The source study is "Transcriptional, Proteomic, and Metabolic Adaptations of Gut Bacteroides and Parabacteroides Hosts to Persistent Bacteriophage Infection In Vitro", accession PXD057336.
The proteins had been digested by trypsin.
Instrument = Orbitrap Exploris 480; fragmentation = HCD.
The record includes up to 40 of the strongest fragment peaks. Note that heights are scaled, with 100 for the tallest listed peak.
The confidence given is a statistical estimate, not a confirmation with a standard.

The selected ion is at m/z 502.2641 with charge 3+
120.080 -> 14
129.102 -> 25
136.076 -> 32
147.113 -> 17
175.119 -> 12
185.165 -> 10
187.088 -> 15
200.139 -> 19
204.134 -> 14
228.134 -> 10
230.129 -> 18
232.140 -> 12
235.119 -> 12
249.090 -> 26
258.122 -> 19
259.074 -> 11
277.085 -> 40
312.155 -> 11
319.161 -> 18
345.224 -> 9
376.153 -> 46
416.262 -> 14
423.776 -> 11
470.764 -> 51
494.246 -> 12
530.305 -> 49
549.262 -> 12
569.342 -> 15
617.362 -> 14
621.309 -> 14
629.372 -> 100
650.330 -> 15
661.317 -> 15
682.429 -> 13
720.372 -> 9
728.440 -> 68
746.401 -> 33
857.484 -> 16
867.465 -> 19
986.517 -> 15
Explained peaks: y1 (147.113), y2 (204.134), y3 (319.161), b2 (200.139), y1-H2O (129.102)
Top candidate: KALKENNGLMSDGK
Confidence: 75%
Likely co-fragmented peptide: M(ox)EVVNALGR (2+), giving y1 (175.119), y2 (232.140), b2 (277.085), y3 (345.224), b3 (376.153), y4 (416.262), y5 (530.305), y6 (629.372), y7 (728.440), y8 (857.484)